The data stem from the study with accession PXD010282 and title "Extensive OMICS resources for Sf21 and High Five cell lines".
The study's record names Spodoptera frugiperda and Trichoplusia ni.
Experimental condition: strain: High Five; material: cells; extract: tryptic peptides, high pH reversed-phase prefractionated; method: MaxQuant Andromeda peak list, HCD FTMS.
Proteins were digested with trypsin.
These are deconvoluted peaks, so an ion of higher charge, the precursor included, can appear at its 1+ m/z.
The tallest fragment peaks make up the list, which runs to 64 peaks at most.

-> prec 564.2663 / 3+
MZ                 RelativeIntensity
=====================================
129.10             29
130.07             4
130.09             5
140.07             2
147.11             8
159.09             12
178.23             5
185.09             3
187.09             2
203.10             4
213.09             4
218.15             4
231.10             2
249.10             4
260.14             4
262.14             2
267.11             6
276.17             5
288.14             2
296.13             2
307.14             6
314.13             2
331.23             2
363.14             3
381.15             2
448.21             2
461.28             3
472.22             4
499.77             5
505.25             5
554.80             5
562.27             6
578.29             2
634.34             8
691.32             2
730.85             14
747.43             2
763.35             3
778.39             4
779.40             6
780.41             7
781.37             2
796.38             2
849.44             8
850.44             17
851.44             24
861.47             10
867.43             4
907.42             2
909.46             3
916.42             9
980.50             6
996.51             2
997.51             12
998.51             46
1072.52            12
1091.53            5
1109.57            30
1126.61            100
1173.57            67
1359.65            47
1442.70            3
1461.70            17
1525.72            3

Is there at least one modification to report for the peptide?
Yes, the peptide carries carbamidomethylation on C13.

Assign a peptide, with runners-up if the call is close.
ETTWTRPQEGPTC(cam)K
Estimated confidence: 0.99

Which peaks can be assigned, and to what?
129.10  y1-H2O
130.09  y1-NH3
147.11  y1
159.09  W immonium
203.10  a2
213.09  b2-H2O
231.10  b2
307.14  y2
314.13  b3-H2O
505.25  y4
562.27  y5
578.29  y10-H2O++
691.32  y6
730.85  y12++
781.37  y13++
916.42  y8
1072.52  y9
1173.57  y10
1359.65  y11
1442.70  y12-H2O

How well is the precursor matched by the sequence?
Against the calculated m/z of 564.2666, the error is -0.6 ppm.

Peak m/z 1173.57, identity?
It is y10 at m/z 1173.57: the last 10 residues (TRPQEGPTCK), charge 1+.

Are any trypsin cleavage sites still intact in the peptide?
No missed sites.